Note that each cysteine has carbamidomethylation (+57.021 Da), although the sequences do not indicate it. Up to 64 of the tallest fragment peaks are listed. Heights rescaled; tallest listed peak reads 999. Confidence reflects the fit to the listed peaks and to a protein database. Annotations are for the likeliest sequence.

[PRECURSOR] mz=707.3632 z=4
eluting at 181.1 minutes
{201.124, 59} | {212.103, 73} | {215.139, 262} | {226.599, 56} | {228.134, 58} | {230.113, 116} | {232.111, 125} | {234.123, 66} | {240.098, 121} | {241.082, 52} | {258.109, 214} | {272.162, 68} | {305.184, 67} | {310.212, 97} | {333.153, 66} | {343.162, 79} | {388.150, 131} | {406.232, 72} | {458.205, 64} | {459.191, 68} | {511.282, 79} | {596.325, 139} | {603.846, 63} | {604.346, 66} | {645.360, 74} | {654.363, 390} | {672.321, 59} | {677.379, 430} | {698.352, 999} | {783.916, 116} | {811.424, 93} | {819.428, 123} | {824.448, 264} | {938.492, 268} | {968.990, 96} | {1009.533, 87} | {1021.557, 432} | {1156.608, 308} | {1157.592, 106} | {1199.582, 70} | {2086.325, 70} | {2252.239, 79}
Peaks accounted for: y6 596.325 | y8 +SQ 811.424 | y10 +PI 1021.557 | y10^2+ 511.282 | y12^2+ +GK 603.846 | y13^2+ +T 654.363 | y15^2+ +CV 783.916 | y16^2+ +A 819.428 | y19^2+ +NAN 968.990 | b2 +LT 215.139 | y13-H2O^2+ 645.360 | b3-H2O 310.212 | int(GGI) 228.134 | int(TLG) 272.162 | int(NDL) 343.162 | y12^2+ isotope 604.346
Proposed sequence: LTLGYNDLNANACVTGKPISQGGIHGR (90%)
Modified residues: only the fixed ones; Error: -0.2 ppm; Bonds covered: 9 of 26; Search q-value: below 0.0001; Protein match: Glutamate dehydrogenase (TRIADDRAFT_36699, B3SB32); Neutral mass: 2825.424 Da

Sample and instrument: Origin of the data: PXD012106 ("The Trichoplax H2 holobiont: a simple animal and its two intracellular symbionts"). Species: Trichoplax sp. H2. Sample details: material: whole animals. Digested with trypsin. The measurements used Q Exactive as the mass spectrometer and HCD for fragmentation.